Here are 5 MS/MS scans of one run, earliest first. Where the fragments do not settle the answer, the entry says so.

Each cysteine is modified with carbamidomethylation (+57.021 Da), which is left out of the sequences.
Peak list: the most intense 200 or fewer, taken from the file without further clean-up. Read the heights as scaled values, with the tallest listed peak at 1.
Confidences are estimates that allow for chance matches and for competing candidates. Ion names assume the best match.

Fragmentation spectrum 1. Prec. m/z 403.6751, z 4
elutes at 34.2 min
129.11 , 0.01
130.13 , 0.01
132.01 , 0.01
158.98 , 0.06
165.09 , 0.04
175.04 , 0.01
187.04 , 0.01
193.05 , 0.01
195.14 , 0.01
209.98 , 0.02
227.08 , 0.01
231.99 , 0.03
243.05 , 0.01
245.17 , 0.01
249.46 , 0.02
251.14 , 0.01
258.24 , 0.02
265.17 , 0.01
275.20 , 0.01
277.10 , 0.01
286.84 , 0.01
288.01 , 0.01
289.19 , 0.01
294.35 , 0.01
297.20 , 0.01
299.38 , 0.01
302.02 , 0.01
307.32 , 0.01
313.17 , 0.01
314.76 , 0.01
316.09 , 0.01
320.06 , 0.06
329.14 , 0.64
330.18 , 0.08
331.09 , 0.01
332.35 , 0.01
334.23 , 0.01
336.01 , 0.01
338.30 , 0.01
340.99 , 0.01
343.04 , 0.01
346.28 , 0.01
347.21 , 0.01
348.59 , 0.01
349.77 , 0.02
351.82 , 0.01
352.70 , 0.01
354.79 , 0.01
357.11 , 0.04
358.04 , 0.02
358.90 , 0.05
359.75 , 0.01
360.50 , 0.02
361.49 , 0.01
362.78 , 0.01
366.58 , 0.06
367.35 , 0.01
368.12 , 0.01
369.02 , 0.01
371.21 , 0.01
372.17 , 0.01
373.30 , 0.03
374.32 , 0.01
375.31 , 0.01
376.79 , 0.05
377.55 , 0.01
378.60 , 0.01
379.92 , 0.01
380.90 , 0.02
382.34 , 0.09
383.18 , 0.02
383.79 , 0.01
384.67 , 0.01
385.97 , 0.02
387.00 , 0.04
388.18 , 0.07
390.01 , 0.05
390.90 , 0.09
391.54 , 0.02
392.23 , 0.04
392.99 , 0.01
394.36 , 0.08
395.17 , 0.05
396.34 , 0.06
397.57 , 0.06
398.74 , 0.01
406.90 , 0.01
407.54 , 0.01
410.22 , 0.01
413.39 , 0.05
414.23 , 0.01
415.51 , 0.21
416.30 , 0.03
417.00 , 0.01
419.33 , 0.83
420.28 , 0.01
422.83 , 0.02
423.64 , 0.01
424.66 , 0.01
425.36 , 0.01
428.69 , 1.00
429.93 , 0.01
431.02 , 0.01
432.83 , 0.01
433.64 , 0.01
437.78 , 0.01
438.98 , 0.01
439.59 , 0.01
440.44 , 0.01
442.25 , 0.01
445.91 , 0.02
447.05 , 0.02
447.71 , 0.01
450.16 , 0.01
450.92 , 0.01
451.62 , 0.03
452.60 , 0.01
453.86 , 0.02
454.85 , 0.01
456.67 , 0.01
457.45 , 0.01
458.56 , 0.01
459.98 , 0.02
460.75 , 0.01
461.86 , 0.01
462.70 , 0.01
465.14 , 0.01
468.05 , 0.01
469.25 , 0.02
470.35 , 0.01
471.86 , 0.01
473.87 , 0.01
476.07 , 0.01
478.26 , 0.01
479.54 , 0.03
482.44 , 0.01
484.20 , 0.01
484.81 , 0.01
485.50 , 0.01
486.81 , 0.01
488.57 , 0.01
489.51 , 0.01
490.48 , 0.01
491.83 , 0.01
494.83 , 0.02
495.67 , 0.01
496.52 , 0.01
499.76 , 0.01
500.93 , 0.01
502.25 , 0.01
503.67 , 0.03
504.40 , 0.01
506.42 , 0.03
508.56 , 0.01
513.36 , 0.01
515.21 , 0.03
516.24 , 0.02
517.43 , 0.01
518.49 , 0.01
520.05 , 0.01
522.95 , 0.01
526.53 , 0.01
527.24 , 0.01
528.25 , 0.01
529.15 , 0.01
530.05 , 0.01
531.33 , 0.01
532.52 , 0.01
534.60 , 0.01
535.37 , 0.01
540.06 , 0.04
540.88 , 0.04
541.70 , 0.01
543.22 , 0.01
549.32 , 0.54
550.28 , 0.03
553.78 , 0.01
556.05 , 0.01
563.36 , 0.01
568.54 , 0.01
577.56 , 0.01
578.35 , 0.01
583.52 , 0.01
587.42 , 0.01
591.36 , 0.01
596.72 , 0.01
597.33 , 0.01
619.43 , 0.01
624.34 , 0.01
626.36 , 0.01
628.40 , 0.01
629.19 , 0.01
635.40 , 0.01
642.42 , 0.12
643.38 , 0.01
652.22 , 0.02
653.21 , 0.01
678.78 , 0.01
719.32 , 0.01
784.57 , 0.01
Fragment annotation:
231.99,y(2)+
329.14,y(3)+
515.21,y(4)+
469.25,b(8)++
549.32,b(9)++
642.42,b(10)++
428.69,b(10)+++
158.98,imm(W)
Candidate peptides:
* M[Oxidation]ESHPHTTCWPGR, 98%
Calculated monoisotopic mass: 1610.6718 Da; Backbone bonds with an ion: 4 of 12; Precursor neutral mass: 1610.671 Da

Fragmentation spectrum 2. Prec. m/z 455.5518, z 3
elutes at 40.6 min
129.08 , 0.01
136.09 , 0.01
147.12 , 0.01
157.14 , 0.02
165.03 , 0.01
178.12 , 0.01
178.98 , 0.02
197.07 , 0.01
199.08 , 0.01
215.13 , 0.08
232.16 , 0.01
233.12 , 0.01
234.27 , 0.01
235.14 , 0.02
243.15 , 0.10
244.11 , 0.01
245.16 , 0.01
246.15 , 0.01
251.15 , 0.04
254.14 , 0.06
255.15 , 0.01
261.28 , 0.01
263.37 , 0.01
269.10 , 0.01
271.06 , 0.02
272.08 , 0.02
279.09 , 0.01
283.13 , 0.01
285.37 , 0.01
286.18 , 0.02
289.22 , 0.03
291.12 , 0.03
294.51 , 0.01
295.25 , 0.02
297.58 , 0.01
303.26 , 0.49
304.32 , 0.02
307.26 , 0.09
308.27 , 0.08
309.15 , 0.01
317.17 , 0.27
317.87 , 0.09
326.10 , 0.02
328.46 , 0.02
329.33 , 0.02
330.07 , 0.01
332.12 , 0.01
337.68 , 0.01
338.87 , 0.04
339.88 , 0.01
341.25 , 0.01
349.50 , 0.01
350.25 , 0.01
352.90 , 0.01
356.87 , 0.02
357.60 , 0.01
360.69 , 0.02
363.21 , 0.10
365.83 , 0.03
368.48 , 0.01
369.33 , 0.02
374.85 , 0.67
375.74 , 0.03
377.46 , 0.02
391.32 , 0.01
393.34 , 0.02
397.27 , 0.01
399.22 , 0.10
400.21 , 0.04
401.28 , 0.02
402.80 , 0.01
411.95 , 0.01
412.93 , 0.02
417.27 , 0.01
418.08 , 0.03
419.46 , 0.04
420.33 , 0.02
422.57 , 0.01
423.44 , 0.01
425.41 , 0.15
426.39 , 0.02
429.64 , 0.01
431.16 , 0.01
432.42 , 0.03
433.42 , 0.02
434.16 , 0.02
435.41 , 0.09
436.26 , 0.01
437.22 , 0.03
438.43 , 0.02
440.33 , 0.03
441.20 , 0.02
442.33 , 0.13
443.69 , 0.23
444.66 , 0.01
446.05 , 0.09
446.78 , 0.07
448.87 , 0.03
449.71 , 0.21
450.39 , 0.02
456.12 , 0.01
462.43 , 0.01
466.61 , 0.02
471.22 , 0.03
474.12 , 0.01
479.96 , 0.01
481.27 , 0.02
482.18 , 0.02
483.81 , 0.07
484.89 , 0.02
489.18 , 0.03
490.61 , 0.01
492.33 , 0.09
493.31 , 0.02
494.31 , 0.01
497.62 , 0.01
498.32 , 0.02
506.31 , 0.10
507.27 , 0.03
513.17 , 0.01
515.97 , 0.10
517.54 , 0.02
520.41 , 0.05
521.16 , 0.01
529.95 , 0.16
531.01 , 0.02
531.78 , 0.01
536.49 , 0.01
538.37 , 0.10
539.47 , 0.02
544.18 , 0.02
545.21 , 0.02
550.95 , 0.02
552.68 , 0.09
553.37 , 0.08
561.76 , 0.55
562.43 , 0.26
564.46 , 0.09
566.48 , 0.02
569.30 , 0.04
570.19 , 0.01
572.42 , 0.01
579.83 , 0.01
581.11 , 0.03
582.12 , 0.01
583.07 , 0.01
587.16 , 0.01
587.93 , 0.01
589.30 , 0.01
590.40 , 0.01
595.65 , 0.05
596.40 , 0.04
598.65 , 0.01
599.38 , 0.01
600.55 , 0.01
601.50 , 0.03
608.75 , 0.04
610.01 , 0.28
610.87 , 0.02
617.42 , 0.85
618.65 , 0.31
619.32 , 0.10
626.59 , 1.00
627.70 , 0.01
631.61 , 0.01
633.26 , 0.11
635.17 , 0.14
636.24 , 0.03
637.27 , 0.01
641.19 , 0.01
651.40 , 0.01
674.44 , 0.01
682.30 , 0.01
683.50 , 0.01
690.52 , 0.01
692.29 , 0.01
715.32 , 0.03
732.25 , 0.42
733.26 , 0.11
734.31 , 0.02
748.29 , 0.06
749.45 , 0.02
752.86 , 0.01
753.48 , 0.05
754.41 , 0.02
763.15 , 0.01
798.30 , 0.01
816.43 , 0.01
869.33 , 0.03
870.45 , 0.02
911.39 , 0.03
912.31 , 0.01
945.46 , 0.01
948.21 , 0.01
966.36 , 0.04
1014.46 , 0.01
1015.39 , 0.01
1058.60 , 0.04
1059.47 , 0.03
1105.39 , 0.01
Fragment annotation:
307.26,y(2)+
732.25,y(5)+
869.33,y(6)+
435.41,y(6)++
966.36,y(7)+
483.81,y(7)++
561.76,y(8)++
626.59,y(9)++
243.15,b(2)+
399.22,b(3)+
633.26,b(5)+
317.17,b(5)++
748.29,b(6)+
374.85,b(6)++
911.39,b(7)+
1058.60,b(8)+
529.95,b(8)++
610.01,b(9)++
437.22,y(3)-NH3+
215.13,a(2)+
617.42,y(4)+ or y(9)-H2O++
449.71,parent-H2O+++
733.26,y(5)+ isotope
749.45,b(6)+ isotope
870.45,y(6)+ isotope
912.31,b(7)+ isotope
1059.47,b(8)+ isotope
Candidate peptides:
* IERPHDYFCK, 99%
Calculated monoisotopic mass: 1363.6343 Da; Backbone bonds with an ion: 9 of 9; Precursor neutral mass: 1363.634 Da

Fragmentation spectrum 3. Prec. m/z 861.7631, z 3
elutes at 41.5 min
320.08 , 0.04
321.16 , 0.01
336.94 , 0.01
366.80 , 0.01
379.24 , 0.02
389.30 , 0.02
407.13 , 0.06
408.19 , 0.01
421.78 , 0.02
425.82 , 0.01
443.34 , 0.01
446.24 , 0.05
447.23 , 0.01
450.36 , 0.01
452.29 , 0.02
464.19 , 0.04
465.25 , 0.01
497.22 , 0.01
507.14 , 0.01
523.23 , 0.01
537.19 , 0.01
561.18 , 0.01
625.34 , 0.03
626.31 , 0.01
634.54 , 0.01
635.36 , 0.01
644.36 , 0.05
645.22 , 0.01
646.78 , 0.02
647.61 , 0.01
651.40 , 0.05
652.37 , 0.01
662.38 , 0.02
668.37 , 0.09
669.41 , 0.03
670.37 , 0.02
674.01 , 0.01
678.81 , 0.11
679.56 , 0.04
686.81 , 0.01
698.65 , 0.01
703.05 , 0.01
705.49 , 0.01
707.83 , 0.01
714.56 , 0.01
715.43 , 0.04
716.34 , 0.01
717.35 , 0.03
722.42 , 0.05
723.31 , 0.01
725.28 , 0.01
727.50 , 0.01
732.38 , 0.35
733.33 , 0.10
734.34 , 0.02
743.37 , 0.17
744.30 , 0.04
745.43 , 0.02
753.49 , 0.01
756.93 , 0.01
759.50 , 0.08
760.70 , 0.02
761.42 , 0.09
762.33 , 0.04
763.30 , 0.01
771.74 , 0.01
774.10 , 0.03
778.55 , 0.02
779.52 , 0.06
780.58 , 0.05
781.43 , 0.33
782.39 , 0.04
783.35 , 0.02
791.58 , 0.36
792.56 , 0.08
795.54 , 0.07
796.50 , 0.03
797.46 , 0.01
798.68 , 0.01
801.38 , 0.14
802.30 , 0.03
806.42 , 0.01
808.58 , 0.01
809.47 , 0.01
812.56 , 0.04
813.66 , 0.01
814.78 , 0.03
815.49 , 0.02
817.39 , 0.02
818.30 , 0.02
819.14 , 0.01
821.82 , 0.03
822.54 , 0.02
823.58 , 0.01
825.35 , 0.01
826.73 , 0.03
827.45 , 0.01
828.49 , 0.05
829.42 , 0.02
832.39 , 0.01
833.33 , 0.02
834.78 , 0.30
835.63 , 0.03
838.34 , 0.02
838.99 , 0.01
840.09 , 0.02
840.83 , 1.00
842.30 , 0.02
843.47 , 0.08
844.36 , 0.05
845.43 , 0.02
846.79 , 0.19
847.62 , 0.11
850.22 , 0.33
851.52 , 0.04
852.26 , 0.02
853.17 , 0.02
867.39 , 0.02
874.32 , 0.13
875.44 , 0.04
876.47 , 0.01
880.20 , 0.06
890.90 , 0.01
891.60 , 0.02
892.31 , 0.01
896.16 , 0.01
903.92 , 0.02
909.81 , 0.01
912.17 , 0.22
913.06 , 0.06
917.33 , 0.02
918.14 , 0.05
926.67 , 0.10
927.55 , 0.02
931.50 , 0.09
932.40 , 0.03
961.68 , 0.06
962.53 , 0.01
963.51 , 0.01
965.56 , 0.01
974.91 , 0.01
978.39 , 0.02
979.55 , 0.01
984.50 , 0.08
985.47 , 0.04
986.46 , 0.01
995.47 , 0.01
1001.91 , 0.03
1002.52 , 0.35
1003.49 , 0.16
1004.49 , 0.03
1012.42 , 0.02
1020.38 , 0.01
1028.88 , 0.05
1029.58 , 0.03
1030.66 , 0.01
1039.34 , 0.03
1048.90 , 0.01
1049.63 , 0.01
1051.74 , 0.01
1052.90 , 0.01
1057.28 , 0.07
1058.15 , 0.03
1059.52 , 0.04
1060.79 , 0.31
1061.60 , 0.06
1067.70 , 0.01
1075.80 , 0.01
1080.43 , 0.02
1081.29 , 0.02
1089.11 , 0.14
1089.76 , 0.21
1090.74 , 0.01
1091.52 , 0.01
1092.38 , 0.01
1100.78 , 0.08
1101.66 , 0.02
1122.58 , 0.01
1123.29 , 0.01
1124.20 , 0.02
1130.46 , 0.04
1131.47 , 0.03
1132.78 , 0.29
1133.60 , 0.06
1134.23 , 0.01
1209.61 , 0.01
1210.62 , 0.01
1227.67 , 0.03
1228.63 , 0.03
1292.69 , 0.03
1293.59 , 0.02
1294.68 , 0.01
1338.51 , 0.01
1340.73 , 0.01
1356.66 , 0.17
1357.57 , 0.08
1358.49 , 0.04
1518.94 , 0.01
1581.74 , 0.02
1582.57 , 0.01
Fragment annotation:
732.38,y(6)+
931.50,y(8)+
1059.52,y(9)+
1356.66,y(12)+
678.81,y(12)++
1581.74,y(14)+
791.58,y(14)++
912.17,y(16)++
961.68,y(17)++
1060.79,y(19)++
1089.11,y(20)++
1132.78,y(21)++
801.38,y(22)+++
320.08,b(3)+
407.13,b(4)+
464.19,b(5)+
662.38,b(7)+
761.42,b(8)+
1002.52,b(10)+
1227.67,b(12)+
926.67,b(18)++
843.47,y(7)-NH3+
446.24,b(5)-H2O+
984.50,b(10)-H2O+
846.79,y(15)-H2O++ or y(15)-NH3++
408.19,b(4)+ isotope
447.23,b(5)-H2O+ isotope
465.25,b(5)+ isotope
733.33,y(6)+ isotope
762.33,b(8)+ isotope
844.36,y(7)-NH3+ isotope
932.40,y(8)+ isotope
1003.49,b(10)+ isotope
1357.57,y(12)+ isotope
1582.57,y(14)+ isotope
Candidate peptides:
* [Gln->pyro-Glu]-QAHSGPTVLQPKPEAQAQPQM[Oxidation]QGR, 99%
Calculated monoisotopic mass: 2582.2660 Da; Backbone bonds with an ion: 11 of 23; Source protein: Protein bassoon (Bsn, O88778); Precursor neutral mass: 2582.267 Da

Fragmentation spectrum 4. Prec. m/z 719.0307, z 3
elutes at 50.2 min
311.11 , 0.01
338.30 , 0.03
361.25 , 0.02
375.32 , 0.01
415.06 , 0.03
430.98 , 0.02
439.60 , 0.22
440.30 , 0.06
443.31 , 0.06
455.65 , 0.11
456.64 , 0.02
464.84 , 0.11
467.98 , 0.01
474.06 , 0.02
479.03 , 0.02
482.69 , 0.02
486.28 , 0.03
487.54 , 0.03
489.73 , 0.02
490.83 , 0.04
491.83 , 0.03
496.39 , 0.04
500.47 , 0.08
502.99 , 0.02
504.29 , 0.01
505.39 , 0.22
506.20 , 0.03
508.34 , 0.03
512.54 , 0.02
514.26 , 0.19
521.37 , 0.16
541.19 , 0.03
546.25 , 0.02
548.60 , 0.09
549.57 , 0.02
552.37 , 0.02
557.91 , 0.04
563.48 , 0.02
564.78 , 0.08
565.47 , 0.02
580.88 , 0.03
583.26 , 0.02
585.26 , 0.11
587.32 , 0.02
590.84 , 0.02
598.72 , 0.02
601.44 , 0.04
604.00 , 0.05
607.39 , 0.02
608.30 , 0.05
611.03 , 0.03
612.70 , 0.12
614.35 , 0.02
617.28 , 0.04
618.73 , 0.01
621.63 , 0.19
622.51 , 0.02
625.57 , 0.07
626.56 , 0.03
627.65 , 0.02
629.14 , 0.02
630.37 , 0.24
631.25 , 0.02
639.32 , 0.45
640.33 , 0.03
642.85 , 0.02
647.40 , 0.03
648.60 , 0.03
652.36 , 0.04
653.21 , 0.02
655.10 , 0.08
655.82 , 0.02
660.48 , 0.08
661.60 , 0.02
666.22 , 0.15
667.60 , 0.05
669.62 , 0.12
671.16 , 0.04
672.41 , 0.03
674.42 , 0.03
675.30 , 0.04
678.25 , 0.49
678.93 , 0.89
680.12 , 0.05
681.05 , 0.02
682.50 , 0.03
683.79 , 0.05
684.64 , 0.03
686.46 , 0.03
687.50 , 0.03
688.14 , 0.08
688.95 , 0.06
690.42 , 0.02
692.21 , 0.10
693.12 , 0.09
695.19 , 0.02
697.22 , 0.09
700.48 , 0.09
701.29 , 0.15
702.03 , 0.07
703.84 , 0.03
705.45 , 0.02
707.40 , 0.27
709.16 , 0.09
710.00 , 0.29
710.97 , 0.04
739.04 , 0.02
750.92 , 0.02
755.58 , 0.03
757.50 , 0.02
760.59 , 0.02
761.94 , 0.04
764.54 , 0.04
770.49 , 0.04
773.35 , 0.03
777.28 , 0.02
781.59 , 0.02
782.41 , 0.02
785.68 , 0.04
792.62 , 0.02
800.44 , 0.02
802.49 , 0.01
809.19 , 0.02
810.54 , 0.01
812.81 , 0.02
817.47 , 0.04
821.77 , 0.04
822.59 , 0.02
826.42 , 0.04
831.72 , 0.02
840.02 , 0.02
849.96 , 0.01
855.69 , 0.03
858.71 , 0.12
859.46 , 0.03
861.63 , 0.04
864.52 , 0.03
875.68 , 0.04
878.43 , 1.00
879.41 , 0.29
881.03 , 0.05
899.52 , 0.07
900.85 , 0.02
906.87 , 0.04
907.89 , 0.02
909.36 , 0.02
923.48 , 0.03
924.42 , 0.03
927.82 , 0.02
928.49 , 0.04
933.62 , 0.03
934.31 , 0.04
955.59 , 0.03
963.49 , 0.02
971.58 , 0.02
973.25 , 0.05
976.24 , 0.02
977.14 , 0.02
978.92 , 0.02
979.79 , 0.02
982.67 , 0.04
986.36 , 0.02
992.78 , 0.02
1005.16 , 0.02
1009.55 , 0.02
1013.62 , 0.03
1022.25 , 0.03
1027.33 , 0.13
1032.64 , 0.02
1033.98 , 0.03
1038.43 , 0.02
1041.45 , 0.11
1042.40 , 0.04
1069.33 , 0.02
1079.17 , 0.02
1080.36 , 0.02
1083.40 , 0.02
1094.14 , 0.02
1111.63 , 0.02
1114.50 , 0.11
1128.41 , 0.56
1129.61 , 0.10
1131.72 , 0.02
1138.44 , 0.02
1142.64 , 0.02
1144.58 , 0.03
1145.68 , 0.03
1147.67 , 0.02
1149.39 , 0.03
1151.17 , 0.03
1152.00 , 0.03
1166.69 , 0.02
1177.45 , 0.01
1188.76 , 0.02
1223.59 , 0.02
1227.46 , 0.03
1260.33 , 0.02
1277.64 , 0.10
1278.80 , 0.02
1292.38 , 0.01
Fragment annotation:
666.22,y(5)+
878.43,y(7)+
1041.45,y(8)+
521.37,y(8)++
1128.41,y(9)+
564.78,y(9)++
1227.46,y(10)+
443.31,b(5)+
585.26,b(7)+
928.49,b(10)+
464.84,b(10)++
1027.33,b(11)+
1114.50,b(12)+
1277.64,b(13)+
639.32,b(13)++
688.14,b(14)++
858.71,b(17)++
455.65,b(10)-H2O++
505.39,b(11)-H2O++
630.37,b(13)-H2O++
678.93,b(14)-H2O++
514.26,b(6)+ or b(11)++
879.41,y(7)+ isotope
1042.40,y(8)+ isotope
1278.80,b(13)+ isotope
Candidate peptides:
* KVSGAAAQNTVSYPDNLTYR, 99%
Calculated monoisotopic mass: 2154.0705 Da; Backbone bonds with an ion: 9 of 19; Precursor neutral mass: 2154.070 Da

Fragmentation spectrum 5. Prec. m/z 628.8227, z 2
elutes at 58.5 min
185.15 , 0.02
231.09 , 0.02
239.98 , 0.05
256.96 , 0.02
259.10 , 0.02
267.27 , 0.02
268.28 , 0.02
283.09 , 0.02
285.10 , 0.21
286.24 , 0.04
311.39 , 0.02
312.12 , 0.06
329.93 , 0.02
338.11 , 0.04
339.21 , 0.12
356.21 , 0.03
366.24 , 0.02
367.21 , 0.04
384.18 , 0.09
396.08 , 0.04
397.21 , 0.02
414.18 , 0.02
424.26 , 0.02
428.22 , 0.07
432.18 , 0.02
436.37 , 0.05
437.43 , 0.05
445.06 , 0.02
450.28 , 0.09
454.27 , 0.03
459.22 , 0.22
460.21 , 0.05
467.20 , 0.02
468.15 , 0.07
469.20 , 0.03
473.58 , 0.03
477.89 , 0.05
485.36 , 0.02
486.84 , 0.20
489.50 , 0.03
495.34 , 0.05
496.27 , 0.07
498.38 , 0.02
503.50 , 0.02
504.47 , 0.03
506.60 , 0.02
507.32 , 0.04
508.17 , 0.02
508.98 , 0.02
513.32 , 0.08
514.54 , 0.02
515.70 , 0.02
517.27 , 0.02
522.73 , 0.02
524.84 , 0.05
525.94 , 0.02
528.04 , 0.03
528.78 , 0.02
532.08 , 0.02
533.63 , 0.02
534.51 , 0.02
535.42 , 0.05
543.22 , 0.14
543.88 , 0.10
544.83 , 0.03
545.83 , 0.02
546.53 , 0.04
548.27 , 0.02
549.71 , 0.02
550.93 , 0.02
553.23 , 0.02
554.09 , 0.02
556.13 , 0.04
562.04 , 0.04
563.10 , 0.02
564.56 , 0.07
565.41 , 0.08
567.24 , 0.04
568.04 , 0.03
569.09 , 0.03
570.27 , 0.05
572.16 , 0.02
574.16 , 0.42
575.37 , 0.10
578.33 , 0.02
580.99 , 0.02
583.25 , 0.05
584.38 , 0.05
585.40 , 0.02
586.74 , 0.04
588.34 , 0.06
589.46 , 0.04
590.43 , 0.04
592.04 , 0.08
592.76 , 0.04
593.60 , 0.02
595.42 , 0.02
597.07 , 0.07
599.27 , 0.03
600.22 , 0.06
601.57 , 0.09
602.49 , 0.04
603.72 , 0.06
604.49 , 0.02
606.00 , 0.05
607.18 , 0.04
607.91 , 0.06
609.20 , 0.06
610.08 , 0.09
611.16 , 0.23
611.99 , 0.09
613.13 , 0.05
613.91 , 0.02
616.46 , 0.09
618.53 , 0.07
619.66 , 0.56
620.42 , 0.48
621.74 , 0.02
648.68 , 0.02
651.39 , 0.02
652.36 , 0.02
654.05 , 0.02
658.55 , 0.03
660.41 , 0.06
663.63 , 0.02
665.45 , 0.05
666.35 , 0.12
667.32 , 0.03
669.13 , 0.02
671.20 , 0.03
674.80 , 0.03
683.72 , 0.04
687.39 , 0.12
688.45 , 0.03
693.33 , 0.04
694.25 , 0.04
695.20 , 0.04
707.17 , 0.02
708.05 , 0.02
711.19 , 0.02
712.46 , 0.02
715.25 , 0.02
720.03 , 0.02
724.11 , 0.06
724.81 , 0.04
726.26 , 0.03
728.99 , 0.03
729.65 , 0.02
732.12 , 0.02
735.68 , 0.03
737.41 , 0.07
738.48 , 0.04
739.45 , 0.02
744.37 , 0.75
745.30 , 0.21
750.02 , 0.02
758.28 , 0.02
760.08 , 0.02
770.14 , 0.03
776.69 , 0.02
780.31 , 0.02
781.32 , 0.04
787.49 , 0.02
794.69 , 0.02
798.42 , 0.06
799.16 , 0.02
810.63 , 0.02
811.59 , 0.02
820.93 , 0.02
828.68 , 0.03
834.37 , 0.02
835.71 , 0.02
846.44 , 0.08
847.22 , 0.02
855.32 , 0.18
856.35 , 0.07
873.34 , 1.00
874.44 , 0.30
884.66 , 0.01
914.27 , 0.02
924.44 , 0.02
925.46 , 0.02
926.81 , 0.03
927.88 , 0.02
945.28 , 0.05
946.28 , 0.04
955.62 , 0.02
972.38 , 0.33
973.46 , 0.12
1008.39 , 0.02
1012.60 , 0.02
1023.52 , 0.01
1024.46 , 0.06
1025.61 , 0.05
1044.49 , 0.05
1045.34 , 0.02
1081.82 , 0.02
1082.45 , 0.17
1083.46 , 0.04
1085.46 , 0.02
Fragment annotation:
616.46,y(4)+
744.37,y(5)+
873.34,y(6)+
972.38,y(7)+
486.84,y(7)++
285.10,b(2)+
384.18,b(3)+
513.32,b(4)+
1082.45,b(8)+
855.32,y(6)-H2O+
619.66,parent-H2O++
745.30,y(5)+ isotope
874.44,y(6)+ isotope
973.46,y(7)+ isotope
1083.46,b(8)+ isotope
Candidate peptides:
* M[Oxidation]HVEQERRR, 65%
* SKSRFSGGFGAR, 10%
* something else, 25%
Precursor neutral mass: 1255.631 Da

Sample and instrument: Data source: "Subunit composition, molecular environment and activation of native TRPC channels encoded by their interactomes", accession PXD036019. The study's record names Mus musculus and Rattus norvegicus. Recorded for this sample: material: brain plasma membrane-enriched fraction; extract: solubilised in ComplexioLyte CL-91. Digested with trypsin. Fragment tolerance: 0.5 m/z.